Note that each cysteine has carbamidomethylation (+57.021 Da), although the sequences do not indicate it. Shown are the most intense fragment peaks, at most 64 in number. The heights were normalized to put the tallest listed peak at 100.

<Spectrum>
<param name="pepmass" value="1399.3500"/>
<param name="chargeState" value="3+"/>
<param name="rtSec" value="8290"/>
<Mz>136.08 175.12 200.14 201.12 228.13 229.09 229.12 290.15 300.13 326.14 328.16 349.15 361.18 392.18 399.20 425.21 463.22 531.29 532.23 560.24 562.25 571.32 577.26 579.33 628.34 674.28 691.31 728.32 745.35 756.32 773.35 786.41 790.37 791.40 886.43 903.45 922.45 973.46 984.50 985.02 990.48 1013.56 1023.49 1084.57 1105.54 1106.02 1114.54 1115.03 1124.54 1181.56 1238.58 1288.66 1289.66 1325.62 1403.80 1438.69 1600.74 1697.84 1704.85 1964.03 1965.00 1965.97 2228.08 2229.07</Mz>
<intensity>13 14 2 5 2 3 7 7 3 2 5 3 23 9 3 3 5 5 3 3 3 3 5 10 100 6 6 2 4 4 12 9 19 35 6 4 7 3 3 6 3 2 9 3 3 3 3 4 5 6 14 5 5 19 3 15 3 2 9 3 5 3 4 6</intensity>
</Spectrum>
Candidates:
1. ETTYNSIMKCDIDIRKDLYANNVLSGGTTMYPGIADR - 90%
Modifications: only the fixed ones
Formula: C179H287N49O61S3
Calculated monoisotopic mass: 4195.0024 Da
Precursor neutral mass: 4195.028 Da
Peak annotations:
- immonium Y, 136.08
- y1, 175.12
- SI internal, 201.12
- NN internal, 229.09
- DI internal, 229.12
- y2, 290.15
- ANN internal, 300.13
- NNV internal, 328.16
- YAN internal, 349.15
- y3, 361.18
- DLY internal, 392.18
- ANNV internal, 399.20
- DLYA internal, 463.22
- y5, 531.29
- y6, 628.34
- y7, 791.40
- y8, 922.45
- y9, 1023.49
- y21-H2O++, 1105.54
- y21-NH3++, 1106.02
- y21++, 1114.54
- y21++ iso1, 1115.03
- y10, 1124.54
- y11, 1181.56
- y12, 1238.58
- y13, 1325.62
- y14, 1438.69
- y21, 2228.08
- y21 iso1, 2229.07

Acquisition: The material is from Homo sapiens. The sample: material: prostate tissue, FFPE radical prostatectomy; method: Super-SILAC spike-in standard, Q Exactive; extract: whole cell protein extract, FASP digest, SAX fractionation. Method used for fragmentation: HCD.